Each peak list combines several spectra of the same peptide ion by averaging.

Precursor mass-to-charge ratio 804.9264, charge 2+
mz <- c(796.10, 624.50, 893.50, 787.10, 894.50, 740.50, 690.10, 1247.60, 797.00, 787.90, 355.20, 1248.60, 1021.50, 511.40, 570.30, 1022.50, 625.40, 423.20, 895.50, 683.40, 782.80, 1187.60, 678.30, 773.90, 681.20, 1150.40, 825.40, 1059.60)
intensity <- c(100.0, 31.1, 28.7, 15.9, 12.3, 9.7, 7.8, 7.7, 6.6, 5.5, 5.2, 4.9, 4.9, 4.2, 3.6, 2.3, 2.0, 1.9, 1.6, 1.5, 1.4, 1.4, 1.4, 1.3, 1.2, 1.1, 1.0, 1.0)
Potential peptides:
  ETMPEKPLLFTFR (0.99)
Mods: none; Formula: C75H117N17O20S; Monoisotopic mass: 1607.8382 Da; Matched intensity: 78%; Backbone bonds with an ion: 7 of 12; Taxon: Escherichia coli; Order not fixed by the main ion series: P4-K6, P7-L8, T11-R13
Labelled peaks: {"y3": 423.20, "y4": 570.30, "y10++": 624.50, "y5": 683.40, "y11++": 690.10, "y12++": 740.50, "precursor-H2O++": 796.10, "y7": 893.50, "y7 M+1": 894.50, "y10": 1247.60, "y10 M+1": 1248.60}

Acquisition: The sample under study is from Escherichia coli. Fragmentation used: CID. The fragment scans are low resolution (about ±0.5 m/z).